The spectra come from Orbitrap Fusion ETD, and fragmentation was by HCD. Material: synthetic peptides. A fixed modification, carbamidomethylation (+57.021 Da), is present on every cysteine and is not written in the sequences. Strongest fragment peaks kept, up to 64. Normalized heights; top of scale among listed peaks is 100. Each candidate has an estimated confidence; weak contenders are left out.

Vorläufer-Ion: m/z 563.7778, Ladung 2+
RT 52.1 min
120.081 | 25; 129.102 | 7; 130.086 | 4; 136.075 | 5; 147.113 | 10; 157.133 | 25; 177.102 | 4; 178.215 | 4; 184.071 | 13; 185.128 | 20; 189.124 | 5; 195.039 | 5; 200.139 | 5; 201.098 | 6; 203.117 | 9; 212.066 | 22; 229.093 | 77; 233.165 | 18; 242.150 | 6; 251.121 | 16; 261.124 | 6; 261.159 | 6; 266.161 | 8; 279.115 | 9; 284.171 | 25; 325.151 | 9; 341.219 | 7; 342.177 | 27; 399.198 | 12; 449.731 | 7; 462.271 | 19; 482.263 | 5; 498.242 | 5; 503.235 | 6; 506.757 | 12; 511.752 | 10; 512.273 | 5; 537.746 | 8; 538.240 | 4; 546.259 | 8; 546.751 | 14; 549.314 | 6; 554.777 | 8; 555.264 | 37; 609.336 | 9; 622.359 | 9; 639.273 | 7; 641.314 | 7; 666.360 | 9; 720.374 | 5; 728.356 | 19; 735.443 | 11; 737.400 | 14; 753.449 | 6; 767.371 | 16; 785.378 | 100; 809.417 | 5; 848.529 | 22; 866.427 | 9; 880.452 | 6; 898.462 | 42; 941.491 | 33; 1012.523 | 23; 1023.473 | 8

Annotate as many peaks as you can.
147.113 [y1 +K], 284.171 [y2 +H], 785.378 [y7], 898.462 [y8 +L], 449.731 [y8^2+], 506.757 [y9^2+ +N], 229.093 [b2 +NN], 342.177 [b3 +L], 399.198 [b4 +G], 728.356 [b7 +SEI], 129.102 [y1-18], 130.086 [y1-17], 266.161 [y2-18], 767.371 [y7-18], 880.452 [y8-18], 498.242 [y9-17^2+], 212.066 [b2-17], 325.151 [b3-17], 201.098 [a2], 554.777 [p-18^2+], 555.264 [p-17^2+]

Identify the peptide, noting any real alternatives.
NNLGSEIDHK - confident
Likely co-fragmented peptide: LAGFQFPFAK [z=2] - 185.128 [b2], 242.150 [b3], 462.271 [y4], 609.336 [y5], 737.400 [y6], 941.491 [y8], 1012.523 [y9]